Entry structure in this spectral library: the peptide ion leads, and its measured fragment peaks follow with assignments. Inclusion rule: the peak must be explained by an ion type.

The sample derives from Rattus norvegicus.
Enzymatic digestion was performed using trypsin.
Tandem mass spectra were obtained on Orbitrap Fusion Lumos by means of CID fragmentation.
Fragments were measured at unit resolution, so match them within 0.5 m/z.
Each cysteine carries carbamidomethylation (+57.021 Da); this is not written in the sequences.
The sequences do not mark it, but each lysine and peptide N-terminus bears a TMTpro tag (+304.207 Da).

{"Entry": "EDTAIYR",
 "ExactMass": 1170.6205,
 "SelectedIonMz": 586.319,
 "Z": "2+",
 "peaks": [[321.2,9,"y2-17"],[338.2,5,"y2"],[434.3,16,"b1"],[451.3,18,"y3"],[452.3,6,"y3 iso1"],[522.3,7,"y4"],[549.3,90,"b2"],[550.3,27,"b2 iso1"],[577.4,52,"precursor-18^2"],[623.3,100,"y5"],[624.4,17,"y5 iso1"],[721.3,26,"b4"],[738.3,13,"y6"],[834.4,38,"b5"],[997.5,19,"b6"],[998.5,7,"b6 iso1"]]}
P(correct): 0.99

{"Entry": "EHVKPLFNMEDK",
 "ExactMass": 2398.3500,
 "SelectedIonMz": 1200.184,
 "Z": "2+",
 "peaks": [[406.3,2,"a1"],[451.4,30,"y1"],[543.4,4,"a2"],[566.4,7,"y2"],[571.3,10,"b2"],[642.4,6,"a3"],[670.4,19,"b3"],[671.3,3,"b3 iso1"],[695.4,5,"y3"],[826.4,9,"y4"],[865.5,3,"y9^2"],[915.1,4,"y10^2"],[917.6,3,"b10^2"],[923.5,2,"y5-17"],[940.5,15,"y5"],[941.4,3,"y5 iso1"],[983.6,25,"y11^2"],[1074.7,11,"a4"],[1085.7,8,"b4-17"],[1086.5,2,"b4-17 iso1"],[1087.5,12,"y6"],[1102.7,99,"b4"],[1103.7,11,"b4 iso1"],[1191.3,10,"precursor-18^2"],[1279.7,8,"y8-18"],[1297.7,100,"y8"],[1298.7,14,"y8 iso1"],[1312.8,11,"b6"],[1459.9,13,"b7"],[1461.0,3,"b7 iso1"],[1574.0,8,"b8"],[1705.0,6,"b9"],[1730.0,27,"y9"],[1730.9,5,"y9 iso1"],[1829.0,7,"y10"],[1834.0,10,"b10"],[1948.9,42,"b11"],[1950.0,9,"b11 iso1"],[1966.1,7,"y11"],[1966.9,3,"y11 iso1"]]}
P(correct): 0.99

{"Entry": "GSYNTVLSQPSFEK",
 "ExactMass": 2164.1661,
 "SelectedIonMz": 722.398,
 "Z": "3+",
 "peaks": [[451.3,30,"y1"],[452.3,6,"y1 iso1"],[456.3,55,"y5^2"],[463.8,34,"b6^2"],[520.5,59,"b7^2"],[554.9,12,"b8-18^2 or y7-18^2"],[563.7,28,"y7^2 or b8^2"],[618.9,9,"b9-18^2"],[620.5,7,"y8^2"],[627.9,6,"b9^2"],[676.5,9,"b10^2"],[784.6,11,"b12-18^2"],[814.5,6,"y4"],[827.4,6,"b5"],[857.9,5,"b13^2"],[911.5,100,"y5"],[912.5,25,"y5 iso1"],[926.5,27,"b6"],[927.5,10,"b6 iso1"],[1039.5,12,"y6 or b7"],[1254.7,24,"b9"],[1255.7,9,"b9 iso1"]]}
P(correct): 0.99

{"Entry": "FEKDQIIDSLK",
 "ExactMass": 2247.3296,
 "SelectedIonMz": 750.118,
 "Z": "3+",
 "peaks": [[451.3,60,"y1"],[564.8,93,"b4^2"],[628.9,41,"b5^2"],[651.4,61,"y3"],[652.4,15,"y3 iso1"],[685.6,71,"b6^2"],[741.7,33,"b7^2"],[766.4,28,"y4"],[767.5,13,"y4 iso1"],[799.5,100,"b8^2"],[843.1,29,"b9^2"],[879.5,34,"y5"],[880.5,13,"y5 iso1"],[992.6,9,"y6"],[1120.7,19,"y7"]]}
P(correct): 0.99